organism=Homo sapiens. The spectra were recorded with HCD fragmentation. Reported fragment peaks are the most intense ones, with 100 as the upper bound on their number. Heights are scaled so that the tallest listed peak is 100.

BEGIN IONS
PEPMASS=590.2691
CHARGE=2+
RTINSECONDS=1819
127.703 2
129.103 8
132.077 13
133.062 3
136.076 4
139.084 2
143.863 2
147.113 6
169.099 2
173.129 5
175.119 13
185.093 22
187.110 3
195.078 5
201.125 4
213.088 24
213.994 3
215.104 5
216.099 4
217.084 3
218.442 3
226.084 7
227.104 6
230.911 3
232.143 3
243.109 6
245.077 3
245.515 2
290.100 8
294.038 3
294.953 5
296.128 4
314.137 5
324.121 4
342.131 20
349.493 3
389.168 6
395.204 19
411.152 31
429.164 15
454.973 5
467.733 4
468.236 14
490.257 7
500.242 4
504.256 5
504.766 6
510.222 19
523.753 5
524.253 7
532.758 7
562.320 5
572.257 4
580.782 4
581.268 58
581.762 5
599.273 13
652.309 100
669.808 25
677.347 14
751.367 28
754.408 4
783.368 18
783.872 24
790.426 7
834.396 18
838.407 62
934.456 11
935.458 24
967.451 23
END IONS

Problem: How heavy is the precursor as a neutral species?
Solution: The expression (m/z − 1.00728) × 2 evaluates to 1178.524 Da.

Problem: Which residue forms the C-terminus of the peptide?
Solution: It is arginine (R).

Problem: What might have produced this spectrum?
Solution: DPESVAGEYGR
How sure: 0.99

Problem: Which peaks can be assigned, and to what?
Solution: y1 at 175.119 | y2 at 232.143 | y3 at 395.204 | y4 at 524.253 | y5 at 581.268 | y6 at 652.309 | y7 at 751.367 | y8 at 838.407 | y9 at 967.451 | y10++ at 532.758 | b2 at 213.088 | b3 at 342.131 | b4 at 429.164 | b6 at 599.273 | y10-H2O++ at 523.753 | b2-H2O at 195.078 | b3-H2O at 324.121 | b4-H2O at 411.152 | b5-H2O at 510.222 | a2 at 185.093 | a3 at 314.137 | parent-NH3++ at 581.762 | internal SV-H2O at 169.099 | internal SV at 187.110 | internal ES at 217.084 | internal PE at 227.104 | imm(Y) at 136.076